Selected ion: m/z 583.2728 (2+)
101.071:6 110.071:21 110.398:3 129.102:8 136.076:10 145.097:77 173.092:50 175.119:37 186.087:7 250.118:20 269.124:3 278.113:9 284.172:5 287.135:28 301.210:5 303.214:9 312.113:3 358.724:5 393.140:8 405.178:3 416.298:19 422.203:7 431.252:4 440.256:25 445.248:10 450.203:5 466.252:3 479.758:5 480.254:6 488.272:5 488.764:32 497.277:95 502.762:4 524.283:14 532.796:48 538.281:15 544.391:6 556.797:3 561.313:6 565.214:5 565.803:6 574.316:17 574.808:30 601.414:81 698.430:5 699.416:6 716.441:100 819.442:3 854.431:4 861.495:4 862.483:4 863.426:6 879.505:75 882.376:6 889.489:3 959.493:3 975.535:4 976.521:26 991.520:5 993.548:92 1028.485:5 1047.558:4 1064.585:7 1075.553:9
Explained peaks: no assignments
Plausible peptides: not identified
Measured neutral mass: 1164.531 Da

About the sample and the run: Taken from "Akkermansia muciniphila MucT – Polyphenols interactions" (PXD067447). Species of origin: Akkermansia muciniphila ATCC BAA-835. Conditions of this sample: strain: MucT (ATCC BAA-835); material: cells; medium: basal medium; treatment: vehicle control; time: 21 h. The digesting enzyme was trypsin. Spectra from Orbitrap Exploris 480, fragmentation method HCD.